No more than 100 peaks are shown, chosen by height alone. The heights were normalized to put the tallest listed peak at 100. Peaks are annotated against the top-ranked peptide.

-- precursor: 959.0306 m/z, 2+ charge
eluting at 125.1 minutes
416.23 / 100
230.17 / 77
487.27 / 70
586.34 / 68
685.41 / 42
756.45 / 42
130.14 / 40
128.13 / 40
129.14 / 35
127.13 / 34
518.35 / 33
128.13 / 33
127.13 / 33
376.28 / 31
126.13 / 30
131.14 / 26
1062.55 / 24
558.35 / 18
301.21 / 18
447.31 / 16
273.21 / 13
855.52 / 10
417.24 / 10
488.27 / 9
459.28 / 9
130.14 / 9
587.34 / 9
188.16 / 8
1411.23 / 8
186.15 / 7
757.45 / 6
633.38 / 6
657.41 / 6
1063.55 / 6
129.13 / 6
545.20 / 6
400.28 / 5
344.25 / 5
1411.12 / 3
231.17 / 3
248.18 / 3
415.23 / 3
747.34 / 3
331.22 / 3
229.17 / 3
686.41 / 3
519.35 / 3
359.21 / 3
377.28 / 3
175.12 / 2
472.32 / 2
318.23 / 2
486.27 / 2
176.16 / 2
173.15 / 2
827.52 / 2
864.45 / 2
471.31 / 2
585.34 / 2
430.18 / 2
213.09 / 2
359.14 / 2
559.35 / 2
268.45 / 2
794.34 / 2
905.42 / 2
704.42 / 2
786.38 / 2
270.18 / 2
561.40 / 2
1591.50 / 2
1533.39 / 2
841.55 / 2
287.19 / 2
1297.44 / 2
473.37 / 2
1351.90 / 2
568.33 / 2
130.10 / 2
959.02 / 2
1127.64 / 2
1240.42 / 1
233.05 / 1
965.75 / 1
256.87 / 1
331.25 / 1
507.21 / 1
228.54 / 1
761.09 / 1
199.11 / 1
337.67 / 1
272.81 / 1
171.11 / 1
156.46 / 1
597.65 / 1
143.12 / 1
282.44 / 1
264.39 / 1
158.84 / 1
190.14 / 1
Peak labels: y1 376.28 | y2 447.31 | y3 518.35 | y4 633.38 | y5 704.42 | y6 864.45 | y8 1062.55 | b1 301.21 | b2 416.23 | b3 487.27 | b4 586.34 | b5 685.41 | b6 756.45 | b7 855.52 | b4-18 568.33 | a1 273.21 | a3 459.28 | a4 558.35 | a5 657.41 | a7 827.52 | parent^2 959.02 | int AV-28 143.12 | int AV 171.11 | int PT 199.11 | int AVV 270.18 | int PTC(cam) 359.14 | int PTC(cam)A 430.18 | int PTC(cam)AD 545.20 | whole tag 230.17 | tag reporter 126.13 | tag reporter 127.13 | tag reporter 127.13 | tag reporter 128.13 | tag reporter 128.13 | tag reporter 129.13 | tag reporter 129.14 | tag reporter 130.14 | tag reporter 130.14 | tag reporter 131.14 | whole tag M+1 231.17 | y1 M+1 377.28 | b2 M+1 417.24 | b3 M+1 488.27 | y3 M+1 519.35 | a4 M+1 559.35 | b4 M+1 587.34 | b5 M+1 686.41 | b6 M+1 757.45 | y8 M+1 1063.55
Top hit: (tmt)-ADAVVAVPTC(cam)ADAAK(tmt)
Chance of being right: 0.99
Mods: a TMT 6/10/11-plex tag on the N-terminus, carbamidomethylation on C10 and a TMT 6/10/11-plex tag on K15; Chemical formula: C77[13C]8H143N19[15N]2O26S; Mass error: +1.2 ppm; Share of listed intensity explained: 89%; Bonds covered: 13 of 14; Observed mass: 1916.047 Da; Residues whose order the peaks leave open: P8-T9

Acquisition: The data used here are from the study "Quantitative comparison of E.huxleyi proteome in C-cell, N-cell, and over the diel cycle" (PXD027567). Sample from Emiliania huxleyi. The peptides result from digestion with trypsin. Fragmentation by HCD; spectra measured on Q Exactive HF.